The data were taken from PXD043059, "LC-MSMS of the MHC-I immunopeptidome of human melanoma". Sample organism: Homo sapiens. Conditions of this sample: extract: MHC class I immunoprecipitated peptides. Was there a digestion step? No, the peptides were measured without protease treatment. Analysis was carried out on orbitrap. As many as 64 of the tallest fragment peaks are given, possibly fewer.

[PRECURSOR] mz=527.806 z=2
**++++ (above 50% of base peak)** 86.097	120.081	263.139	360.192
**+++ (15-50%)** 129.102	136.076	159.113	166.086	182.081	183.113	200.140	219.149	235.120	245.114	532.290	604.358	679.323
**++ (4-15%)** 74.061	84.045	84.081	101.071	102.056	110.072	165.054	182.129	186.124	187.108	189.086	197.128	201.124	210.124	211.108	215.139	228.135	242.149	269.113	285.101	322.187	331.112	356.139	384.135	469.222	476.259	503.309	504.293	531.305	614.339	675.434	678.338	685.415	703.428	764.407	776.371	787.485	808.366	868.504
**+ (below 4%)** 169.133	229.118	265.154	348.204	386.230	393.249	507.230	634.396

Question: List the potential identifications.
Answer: SVPHLQKVF
Est. probability: 0.98

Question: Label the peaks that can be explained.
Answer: 84.045 (immonium Q-NH3), 84.081 (immonium K-NH3), 86.097 (immonium L/I), 101.071 (immonium Q), 110.072 (immonium H), 120.081 (immonium F), 159.113 (a2), 166.086 (y1), 187.108 (b2), 265.154 (y2), 348.204 (internal PHL), 386.230 (y6^2+), 393.249 (y3), 476.259 (internal PHLQ), 604.358 (internal PHLQK), 634.396 (y5), 703.428 (internal PHLQKV), 868.504 (y7)

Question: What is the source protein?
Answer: Annexin A2 (ANXA2, P07355), residues 221 to 229 (not unique: other genes encoding it, 1).

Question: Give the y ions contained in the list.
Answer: y1, y2, y3, y5, y6 and y7.

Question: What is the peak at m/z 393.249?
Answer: At m/z 393.249: y3, corresponding to the last 3 residues (KVF), charge 1+.